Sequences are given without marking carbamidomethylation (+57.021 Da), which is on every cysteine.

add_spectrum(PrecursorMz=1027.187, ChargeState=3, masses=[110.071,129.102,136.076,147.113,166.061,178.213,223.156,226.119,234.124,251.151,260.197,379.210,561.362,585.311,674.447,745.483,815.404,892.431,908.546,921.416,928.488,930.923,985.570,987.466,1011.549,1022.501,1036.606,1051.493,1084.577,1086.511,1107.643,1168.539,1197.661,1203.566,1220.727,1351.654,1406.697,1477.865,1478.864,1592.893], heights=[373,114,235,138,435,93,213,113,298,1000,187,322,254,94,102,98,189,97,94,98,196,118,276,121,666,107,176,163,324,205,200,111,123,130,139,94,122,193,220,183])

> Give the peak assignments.
y1 +K = 147.113; y2 +I = 260.197; y5 +STL = 561.362; y6 +I = 674.447; y7 +A = 745.483; y8 +Y = 908.546; y10 +GA = 1036.606; y11 +A = 1107.643; y12 +L = 1220.727; y15 +GSL = 1477.865; y16 +N[Deamidated] = 1592.893; b2 +IH = 251.151; b3 +Q = 379.210; b8 = 892.431; b21²⁺ = 1086.511; b23²⁺ +YA = 1203.566; y1-H2O = 129.102; y27-NH3²⁺ = 1406.697; b17-H2O²⁺ = 921.416; a2 = 223.156; imm. H = 110.071; imm. Y = 136.076; y15 M+1 = 1478.864

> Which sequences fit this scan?
IHQNNGLDTENNHN[Deamidated]GSLLAGAYAISTLIK
Match confidence: fairly confident

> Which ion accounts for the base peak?
The peak at m/z 251.151 is the ion b2, which here means the first 2 residues (IH), charge 1+.

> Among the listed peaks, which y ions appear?
y1, y2, y5, y6, y7, y8, y10, y11, y12, y15 and y16.

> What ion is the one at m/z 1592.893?
At m/z 1592.893 the ion is y16, which denotes the last 16 residues (NGSLLAGAYAISTLIK), charge 1+.